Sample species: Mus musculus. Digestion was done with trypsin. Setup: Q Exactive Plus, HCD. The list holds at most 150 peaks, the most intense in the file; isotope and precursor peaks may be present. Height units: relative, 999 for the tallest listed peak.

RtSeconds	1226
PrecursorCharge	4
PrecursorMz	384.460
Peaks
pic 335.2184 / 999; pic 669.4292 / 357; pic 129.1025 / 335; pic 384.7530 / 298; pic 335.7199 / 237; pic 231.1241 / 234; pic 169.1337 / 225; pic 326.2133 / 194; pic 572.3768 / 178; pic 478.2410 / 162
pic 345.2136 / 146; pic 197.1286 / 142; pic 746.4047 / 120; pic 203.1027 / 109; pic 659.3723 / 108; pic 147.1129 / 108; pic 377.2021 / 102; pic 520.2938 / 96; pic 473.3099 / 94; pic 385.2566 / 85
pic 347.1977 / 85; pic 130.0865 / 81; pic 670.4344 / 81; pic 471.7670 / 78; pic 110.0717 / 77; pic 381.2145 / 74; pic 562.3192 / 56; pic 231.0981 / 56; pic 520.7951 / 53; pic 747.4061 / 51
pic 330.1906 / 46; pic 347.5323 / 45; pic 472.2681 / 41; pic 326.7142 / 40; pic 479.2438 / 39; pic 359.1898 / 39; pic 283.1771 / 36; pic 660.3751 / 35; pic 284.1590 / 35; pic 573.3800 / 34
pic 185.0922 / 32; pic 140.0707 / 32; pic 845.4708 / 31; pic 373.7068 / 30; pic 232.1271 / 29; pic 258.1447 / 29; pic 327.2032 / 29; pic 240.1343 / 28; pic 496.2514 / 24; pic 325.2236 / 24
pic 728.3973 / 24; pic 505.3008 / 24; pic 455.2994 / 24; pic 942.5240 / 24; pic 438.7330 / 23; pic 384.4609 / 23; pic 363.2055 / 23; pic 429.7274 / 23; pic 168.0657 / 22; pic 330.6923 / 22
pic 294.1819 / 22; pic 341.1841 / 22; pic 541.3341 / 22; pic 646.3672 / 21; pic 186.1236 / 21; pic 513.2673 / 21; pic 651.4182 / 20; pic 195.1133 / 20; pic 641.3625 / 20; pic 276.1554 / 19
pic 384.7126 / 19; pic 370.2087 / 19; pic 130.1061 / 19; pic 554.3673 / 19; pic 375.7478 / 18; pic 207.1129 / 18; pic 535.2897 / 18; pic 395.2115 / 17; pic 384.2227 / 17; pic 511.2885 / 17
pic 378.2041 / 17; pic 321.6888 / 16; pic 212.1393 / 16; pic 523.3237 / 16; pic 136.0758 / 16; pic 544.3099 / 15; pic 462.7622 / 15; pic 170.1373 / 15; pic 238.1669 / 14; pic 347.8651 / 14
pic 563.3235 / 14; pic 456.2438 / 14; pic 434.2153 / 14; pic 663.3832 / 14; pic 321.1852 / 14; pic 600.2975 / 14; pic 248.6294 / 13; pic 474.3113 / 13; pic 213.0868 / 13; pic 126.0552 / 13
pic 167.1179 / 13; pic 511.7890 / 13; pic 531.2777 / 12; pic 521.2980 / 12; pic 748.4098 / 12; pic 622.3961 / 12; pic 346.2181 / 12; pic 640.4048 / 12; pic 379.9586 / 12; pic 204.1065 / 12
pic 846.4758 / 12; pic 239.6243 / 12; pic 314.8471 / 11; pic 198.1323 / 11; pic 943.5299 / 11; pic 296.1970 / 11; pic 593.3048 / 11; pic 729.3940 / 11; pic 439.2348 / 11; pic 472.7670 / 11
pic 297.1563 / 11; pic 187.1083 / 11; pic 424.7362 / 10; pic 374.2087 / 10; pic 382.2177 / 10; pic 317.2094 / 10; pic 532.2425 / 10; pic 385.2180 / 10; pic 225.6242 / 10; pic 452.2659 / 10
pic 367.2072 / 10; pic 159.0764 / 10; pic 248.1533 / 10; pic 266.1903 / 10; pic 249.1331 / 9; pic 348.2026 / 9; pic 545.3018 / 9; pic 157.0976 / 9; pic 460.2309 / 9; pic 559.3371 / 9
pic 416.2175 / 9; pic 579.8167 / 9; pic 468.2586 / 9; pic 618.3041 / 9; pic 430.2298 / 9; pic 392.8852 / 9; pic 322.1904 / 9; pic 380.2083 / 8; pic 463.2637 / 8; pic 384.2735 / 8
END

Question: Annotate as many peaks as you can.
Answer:
| m/z | ion |
|---|---|
| 129.10 | y1-H2O+ |
| 478.24 | b4-H2O+ |
| 746.40 | y7+ |
| 203.10 | a2+ |
| 659.37 | y6+ |
| 147.11 | y1+ |
| 377.20 | y3+ |
| 520.29 | y10++ |
| 347.20 | y10+++ |
| 130.09 | y1-NH3+ |
| 471.77 | y9++ |
| 110.07 | imm H |
| 381.21 | PPVS internal |
| 562.32 | y5+ |
| 231.10 | b2+ |
| 520.80 | y10++ iso1 |
| 747.41 | y7+ iso1 |
| 330.19 | y6++ |
| 347.53 | y10+++ iso1 |
| 472.27 | y9++ iso1 |
| 479.24 | b4-H2O+ iso1 |
| 359.19 | b3+ |
| 283.18 | PGK internal |
| 660.38 | y6+ iso1 |
| 284.16 | PVS internal |
| 845.47 | y8+ |
| 373.71 | y7++ |
| 258.14 | y2-H2O+ |
| 496.25 | b4+ |
| 728.40 | y7-H2O+ |
| 505.30 | y4+ |
| 942.52 | y9+ |
| 438.73 | b8++ |
| 384.46 | precursor++++ |
| 429.73 | b8-H2O++ |
| 330.69 | y6++ iso1 |
| 294.18 | PPV internal |
| 341.18 | b3-H2O+ |
| 513.27 | PGKTE internal |
| 641.36 | y6-H2O+ |
| 276.16 | y2+ |
| 384.71 | precursor++++ iso1 |
| 370.21 | SPGK internal |
| 130.11 | y1-H2O+ iso1 |
| 535.29 | PPVSPG internal |
| 384.22 | PGKT internal |
| 511.29 | y10-H2O++ |
| 378.20 | y3+ iso1 |
| 544.31 | y5-H2O+ |
| 462.76 | y9-H2O++ |
| 347.87 | y10+++ iso2 |
| 563.32 | y5+ iso1 |
| 321.19 | y6-H2O++ |
| 248.63 | b4++ |
| 213.09 | b2-H2O+ |
| 511.79 | y10-H2O++ iso1 |
| 521.30 | y10++ iso2 |
| 748.41 | y7+ iso2 |
| 379.96 | precursor-H2O++++ |
| 204.11 | a2+ iso1 |
| 846.48 | y8+ iso1 |
| 239.62 | b4-H2O++ |
| 314.85 | y9+++ |
| 943.53 | y9+ iso1 |
| 593.30 | b5+ |
| 729.39 | y7-H2O+ iso1 |
| 439.23 | b8++ iso1 |
| 472.77 | y9++ iso2 |
| 297.16 | b5++ |
| 374.21 | y7++ iso1 |
| 382.22 | PPVS internal iso1 |
| 249.13 | b4++ iso1 |
| 348.20 | y10+++ iso3 |
| 416.22 | GKTE internal |
| 579.82 | b11++ |
| 468.26 | a4+ |
| 430.23 | b8-H2O++ iso1 |
| 392.89 | y11+++ |
| 380.21 | precursor-NH3++++ |
| 463.26 | y9-H2O++ iso1 |

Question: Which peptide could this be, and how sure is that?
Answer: TEKHPPVSPGKTEK
Posterior probability: 99%
Not ruled out: nothing close

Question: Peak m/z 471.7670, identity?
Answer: That peak, m/z 471.7670, is y9++: the last 9 residues (PVSPGKTEK), charge 2+.

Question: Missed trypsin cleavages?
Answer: 2, located after K3 and K11.